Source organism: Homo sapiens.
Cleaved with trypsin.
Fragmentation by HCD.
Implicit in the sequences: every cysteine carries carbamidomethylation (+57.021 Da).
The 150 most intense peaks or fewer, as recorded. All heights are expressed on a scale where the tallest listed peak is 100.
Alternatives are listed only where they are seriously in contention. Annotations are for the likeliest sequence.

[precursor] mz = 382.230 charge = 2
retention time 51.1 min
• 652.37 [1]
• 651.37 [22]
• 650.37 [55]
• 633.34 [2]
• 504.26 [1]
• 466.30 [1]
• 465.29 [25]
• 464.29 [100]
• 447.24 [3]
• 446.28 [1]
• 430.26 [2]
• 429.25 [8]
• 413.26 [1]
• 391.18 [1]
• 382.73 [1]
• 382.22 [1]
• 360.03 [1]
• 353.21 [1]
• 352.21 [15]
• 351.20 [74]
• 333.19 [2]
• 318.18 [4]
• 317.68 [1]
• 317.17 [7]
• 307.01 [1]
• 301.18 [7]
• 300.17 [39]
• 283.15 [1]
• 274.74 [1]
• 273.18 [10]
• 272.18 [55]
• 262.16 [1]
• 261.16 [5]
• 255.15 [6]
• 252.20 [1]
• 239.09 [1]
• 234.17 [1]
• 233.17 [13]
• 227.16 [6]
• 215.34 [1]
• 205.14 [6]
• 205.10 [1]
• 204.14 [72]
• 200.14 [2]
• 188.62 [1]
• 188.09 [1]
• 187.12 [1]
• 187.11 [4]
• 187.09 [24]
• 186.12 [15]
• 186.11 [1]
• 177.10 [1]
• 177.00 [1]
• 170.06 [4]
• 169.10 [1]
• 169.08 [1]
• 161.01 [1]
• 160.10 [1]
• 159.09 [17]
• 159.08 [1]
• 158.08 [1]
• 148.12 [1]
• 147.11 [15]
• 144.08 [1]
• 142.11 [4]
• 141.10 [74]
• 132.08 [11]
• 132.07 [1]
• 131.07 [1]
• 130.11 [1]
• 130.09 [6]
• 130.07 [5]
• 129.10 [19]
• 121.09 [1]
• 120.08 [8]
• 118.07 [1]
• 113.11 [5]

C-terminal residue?
That is lysine (K).

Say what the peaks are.
y1 at 147.11 | y2 at 204.14 | y3 at 351.20 | y4 at 464.29 | y5 at 650.37 | b2 at 300.17 | b3 at 413.26 | y1-H2O at 129.10 | y1-NH3 at 130.09 | y2-H2O at 186.12 | y2-NH3 at 187.11 | y3-H2O at 333.19 | y4-H2O at 446.28 | y5-NH3 at 633.34 | y5-NH3++ at 317.17 | a2 at 272.18 | internal FG-CO at 177.10 | internal FG at 205.10 | internal LF-CO at 233.17 | internal LF at 261.16 | internal LFG at 318.18 | internal WLF at 447.24 | internal WLFG at 504.26 | imm. F at 120.08 | imm. W at 159.09 | imm. F isotope at 121.09 | y1-H2O isotope at 130.11 | y1 isotope at 148.12 | imm. W isotope at 160.10 | y2 isotope at 205.14 | internal LF-CO isotope at 234.17 | internal LF isotope at 262.16 | a2 isotope at 273.18 | b2 isotope at 301.18 | y5-NH3++ isotope at 317.68 | y3 isotope at 352.21 | y3 2nd isotope at 353.21 | y4 isotope at 465.29 | y4 2nd isotope at 466.30 | y5 isotope at 651.37 | y5 2nd isotope at 652.37

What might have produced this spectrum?
LWLFGK
Chance of being right: 99%

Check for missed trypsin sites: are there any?
Zero.

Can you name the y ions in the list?
y1, y2, y3, y4 and y5.

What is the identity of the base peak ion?
The identity of the m/z 464.29 peak is y4: the last 4 residues (LFGK), charge 1+.

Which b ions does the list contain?
b2 and b3.